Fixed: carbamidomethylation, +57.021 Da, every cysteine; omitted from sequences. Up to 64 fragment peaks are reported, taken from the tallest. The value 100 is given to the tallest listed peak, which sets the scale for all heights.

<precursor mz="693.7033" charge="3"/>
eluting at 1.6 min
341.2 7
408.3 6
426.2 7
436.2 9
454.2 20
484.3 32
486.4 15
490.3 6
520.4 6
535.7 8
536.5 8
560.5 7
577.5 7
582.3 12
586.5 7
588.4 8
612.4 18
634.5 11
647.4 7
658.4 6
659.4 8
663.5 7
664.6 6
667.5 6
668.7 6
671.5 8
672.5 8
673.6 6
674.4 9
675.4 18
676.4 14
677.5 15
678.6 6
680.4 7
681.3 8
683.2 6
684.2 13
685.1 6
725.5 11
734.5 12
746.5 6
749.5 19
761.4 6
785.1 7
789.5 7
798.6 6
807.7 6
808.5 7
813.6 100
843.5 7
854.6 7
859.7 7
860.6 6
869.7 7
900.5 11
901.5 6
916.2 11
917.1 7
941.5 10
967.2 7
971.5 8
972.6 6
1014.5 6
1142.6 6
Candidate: [-17.0265]-QQTIGALQDTVSELQPVLR
Confidence: near certain
Molecular formula: C90H151N25O31 | Precursor mass error: -6.1 ppm | Share of listed intensity explained: 44% | Bonds covered: 9 of 18 | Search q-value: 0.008 | Residues whose order the peaks leave open: Q1-T3, L7-V11, P16-R19
Ion assignments:
341.2 7 <b3>
408.3 6 <?>
426.2 7 <a4>
436.2 9 <b4-H2O>
454.2 20 <b4>
484.3 32 <y4>
486.4 15 <?>
490.3 6 <?>
520.4 6 <?>
535.7 8 <?>
536.5 8 <?>
560.5 7 <?>
577.5 7 <?>
582.3 12 <b6>
586.5 7 <?>
588.4 8 <?>
612.4 18 <y5>
634.5 11 <?>
647.4 7 <?>
658.4 6 <?>
659.4 8 <?>
663.5 7 <?>
664.6 6 <?>
667.5 6 <?>
668.7 6 <?>
671.5 8 <?>
672.5 8 <?>
673.6 6 <?>
674.4 9 <?>
675.4 18 <?>
676.4 14 <?>
677.5 15 <b7-H2O>
678.6 6 <b7-H2O 13C>
680.4 7 <?>
681.3 8 <?>
683.2 6 <?>
684.2 13 <?>
685.1 6 <?>
725.5 11 <y6>
734.5 12 <b14^2>
746.5 6 <?>
749.5 19 <y13^2>
761.4 6 <?>
785.1 7 <y14^2>
789.5 7 <?>
798.6 6 <?>
807.7 6 <?>
808.5 7 <?>
813.6 100 <y15^2>
843.5 7 <?>
854.6 7 <y7>
859.7 7 <?>
860.6 6 <?>
869.7 7 <?>
900.5 11 <?>
901.5 6 <?>
916.2 11 <?>
917.1 7 <?>
941.5 10 <y8>
967.2 7 <?>
971.5 8 <?>
972.6 6 <?>
1014.5 6 <?>
1142.6 6 <?>

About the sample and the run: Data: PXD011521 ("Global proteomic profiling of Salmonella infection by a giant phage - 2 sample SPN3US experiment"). enzyme=trypsin. The peptides were measured on LTQ Orbitrap Velos. Low-resolution MS/MS; allow 0.5 m/z on fragment masses.